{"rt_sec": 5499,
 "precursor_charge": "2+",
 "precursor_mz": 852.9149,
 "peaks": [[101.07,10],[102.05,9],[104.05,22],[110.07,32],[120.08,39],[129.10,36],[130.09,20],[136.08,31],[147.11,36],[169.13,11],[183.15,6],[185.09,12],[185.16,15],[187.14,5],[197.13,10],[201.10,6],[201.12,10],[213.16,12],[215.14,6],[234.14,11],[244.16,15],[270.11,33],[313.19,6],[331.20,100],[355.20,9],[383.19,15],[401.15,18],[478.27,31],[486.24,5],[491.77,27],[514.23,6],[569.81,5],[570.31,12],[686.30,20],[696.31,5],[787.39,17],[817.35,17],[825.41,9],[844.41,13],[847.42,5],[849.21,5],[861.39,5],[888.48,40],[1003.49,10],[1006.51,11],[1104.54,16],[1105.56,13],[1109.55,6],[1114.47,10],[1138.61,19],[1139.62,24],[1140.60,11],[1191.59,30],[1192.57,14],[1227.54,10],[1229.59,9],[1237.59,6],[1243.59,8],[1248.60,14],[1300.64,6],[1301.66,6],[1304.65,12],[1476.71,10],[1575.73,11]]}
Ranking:
1) MPGDLSTDPEALFPSK 0.99
PTMs: none; Error: +4.5 ppm; Intensity explained: 59%; Backbone bonds with an ion: 12 of 15; Order not shown by the fragments: G3-D4, P9-A11
Matched peaks:
331.20	y3
888.48	y8
120.08	F immonium
147.11	y1
129.10	y1-H2O
270.11	int. PGD
478.27	y4
1191.59	y11
104.05	M immonium
130.09	y1-NH3
401.15	b4
817.35	b8
787.39	y15(2+)
1104.54	y10
383.19	int. PGDL
844.41	precursor-NH3(2+)
185.09	int. PS
1304.65	y12
234.14	y2
1114.47	b11
1476.71	y14
201.12	int. LS
1003.49	y9
1227.54	b12
102.05	E immonium
313.19	y3-H2O
514.23	b5
201.10	a2
486.24	a5

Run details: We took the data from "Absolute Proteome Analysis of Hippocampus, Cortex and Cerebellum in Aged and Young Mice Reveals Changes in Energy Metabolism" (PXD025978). Derived from Mus musculus. Conditions of this sample: strain: C57BL/10J; extract: SDS lysate, MED FASP LysC and trypsin digest. Digestion: trypsin. Instrument and fragmentation method: Q Exactive HF, HCD.